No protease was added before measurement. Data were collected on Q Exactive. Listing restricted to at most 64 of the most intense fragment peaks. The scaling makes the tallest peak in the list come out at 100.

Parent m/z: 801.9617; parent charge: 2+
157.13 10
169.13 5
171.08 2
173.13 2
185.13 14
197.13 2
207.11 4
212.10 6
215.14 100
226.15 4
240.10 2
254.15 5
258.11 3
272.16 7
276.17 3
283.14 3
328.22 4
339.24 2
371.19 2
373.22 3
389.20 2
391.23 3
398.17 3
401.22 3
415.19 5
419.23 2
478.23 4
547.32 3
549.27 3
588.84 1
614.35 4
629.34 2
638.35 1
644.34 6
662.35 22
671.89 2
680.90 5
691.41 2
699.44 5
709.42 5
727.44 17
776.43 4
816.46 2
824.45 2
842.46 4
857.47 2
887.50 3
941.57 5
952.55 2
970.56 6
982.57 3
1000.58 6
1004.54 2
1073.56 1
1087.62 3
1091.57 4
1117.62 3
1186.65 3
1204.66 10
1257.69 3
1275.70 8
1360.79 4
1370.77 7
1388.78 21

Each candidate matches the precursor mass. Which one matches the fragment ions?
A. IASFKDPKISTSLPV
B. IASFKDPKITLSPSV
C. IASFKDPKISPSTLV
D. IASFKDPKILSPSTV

Choice A, IASFKDPKISTSLPV. Matched b and y ions by option: 14 for A, 9 for B, 9 for C and 8 for D.

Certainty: very strong, 99%
Labelled peaks: 157.13 [a2], 185.13 [b2], 197.13 [y2-H2O], 215.14 [y2], 226.15 [int PK], 254.15 [b3-H2O], 272.16 [b3], 276.17 [int FK], 328.22 [y3], 339.24 [int PKI], 389.20 [int ISTS], 391.23 [a4], 401.22 [b4-H2O], 419.23 [b4], 478.23 [int SFKD], 547.32 [b5], 614.35 [int PKISTS], 629.34 [b12-H2O(2+)], 638.35 [b12(2+)], 644.34 [b6-H2O], 662.35 [b6], 887.50 [b8], 941.57 [y9], 982.57 [b9-H2O], 1000.58 [b9], 1087.62 [b10], 1257.69 [b12-H2O], 1275.70 [b12], 1360.79 [a13], 1370.77 [b13-H2O], 1388.78 [b13]